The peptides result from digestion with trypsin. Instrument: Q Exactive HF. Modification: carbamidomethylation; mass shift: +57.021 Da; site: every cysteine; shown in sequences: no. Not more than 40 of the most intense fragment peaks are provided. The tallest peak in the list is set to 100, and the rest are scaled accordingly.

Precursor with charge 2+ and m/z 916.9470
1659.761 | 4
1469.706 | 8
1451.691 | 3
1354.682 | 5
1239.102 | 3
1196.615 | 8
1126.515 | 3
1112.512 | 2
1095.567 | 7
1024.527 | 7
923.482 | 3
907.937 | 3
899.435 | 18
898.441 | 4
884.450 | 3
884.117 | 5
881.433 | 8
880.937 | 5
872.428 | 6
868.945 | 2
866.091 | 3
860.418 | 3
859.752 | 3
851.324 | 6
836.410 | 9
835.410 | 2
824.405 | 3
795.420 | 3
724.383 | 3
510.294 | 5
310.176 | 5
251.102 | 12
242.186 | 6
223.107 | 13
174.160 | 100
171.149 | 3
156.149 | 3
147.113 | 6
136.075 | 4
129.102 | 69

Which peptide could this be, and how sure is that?
SYIDGTTATQADVTVYK, probability 0.99

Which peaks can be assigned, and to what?
y1-H2O at 129.102, imm(Y) at 136.075, y1 at 147.113, a2 at 223.107, b2 at 251.102, y2 at 310.176, y4 at 510.294, y6 at 724.383, y7 at 795.420, p-H2O++ at 907.937, y8 at 923.482, y9 at 1024.527, y10 at 1095.567, y11 at 1196.615, y13 at 1354.682, y14-H2O at 1451.691, y14 at 1469.706

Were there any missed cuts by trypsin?
There are none.

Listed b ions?
b2.

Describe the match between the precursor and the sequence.
The error is -2.5 ppm, given a calculated m/z of 916.9493.

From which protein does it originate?
Translation elongation factor 1 subunit beta (EFB1, A0A1D8PM35), residues 23 to 39.